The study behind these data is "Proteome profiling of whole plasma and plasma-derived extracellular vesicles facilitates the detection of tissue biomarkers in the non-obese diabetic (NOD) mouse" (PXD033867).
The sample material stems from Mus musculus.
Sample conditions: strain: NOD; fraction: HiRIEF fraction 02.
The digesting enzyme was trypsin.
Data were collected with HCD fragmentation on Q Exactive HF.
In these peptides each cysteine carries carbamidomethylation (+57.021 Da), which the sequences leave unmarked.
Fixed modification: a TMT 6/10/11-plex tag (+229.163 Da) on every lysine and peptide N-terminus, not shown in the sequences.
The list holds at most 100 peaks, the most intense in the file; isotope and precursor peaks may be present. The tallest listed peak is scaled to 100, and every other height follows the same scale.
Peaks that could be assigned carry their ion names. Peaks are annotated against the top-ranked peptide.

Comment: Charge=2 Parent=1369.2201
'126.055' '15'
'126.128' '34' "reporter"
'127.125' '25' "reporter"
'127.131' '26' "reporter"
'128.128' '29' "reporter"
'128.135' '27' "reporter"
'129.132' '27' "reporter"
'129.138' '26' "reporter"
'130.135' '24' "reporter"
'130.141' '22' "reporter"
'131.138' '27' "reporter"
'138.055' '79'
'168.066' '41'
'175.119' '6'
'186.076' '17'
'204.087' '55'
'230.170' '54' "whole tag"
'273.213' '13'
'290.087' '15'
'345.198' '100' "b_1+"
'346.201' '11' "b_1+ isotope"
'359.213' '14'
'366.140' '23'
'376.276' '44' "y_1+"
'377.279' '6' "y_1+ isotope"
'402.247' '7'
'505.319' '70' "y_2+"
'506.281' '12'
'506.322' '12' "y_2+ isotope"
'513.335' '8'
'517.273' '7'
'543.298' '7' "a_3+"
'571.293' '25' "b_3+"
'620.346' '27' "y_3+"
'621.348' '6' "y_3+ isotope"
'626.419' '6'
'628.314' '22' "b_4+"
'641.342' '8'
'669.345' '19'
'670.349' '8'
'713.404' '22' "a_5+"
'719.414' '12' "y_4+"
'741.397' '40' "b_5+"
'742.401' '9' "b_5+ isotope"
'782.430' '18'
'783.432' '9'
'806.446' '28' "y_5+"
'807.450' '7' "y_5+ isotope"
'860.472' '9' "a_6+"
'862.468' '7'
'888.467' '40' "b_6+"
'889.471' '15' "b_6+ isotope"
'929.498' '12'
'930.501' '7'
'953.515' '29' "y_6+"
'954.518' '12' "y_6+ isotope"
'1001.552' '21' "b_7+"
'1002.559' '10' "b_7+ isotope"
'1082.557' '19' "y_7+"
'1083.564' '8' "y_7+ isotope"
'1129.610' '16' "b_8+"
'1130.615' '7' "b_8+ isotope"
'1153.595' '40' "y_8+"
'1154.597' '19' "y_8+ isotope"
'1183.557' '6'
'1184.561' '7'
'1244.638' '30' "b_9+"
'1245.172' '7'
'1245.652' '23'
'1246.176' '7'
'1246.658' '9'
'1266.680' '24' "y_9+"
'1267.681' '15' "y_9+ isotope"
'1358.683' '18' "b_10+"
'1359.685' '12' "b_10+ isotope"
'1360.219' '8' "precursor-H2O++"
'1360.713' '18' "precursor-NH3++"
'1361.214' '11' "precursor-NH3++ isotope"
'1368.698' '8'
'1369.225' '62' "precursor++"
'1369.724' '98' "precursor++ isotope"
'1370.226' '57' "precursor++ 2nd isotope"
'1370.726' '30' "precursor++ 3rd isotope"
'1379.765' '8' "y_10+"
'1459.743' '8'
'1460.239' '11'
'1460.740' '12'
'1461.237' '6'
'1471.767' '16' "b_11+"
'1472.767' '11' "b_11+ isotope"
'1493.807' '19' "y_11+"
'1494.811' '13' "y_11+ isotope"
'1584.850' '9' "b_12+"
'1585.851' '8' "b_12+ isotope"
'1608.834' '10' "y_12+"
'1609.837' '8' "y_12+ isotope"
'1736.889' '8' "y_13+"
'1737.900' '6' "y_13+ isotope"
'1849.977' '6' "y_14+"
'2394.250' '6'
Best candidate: DPEGLFLQDNIIAEFSVDEK - 99%
Modified residues: only the fixed ones
Molecular formula: C118[13C]8H195N25[15N]2O40
Theoretical neutral mass: 2736.4264 Da
Error: -0.3 ppm
Bonds covered: 18 of 19
Protein: Retinol-binding protein 4 (Rbp4, Q00724)
Residues: 49-68
Protein's organism: Mus musculus
Residues whose order the peaks leave open: P2-E3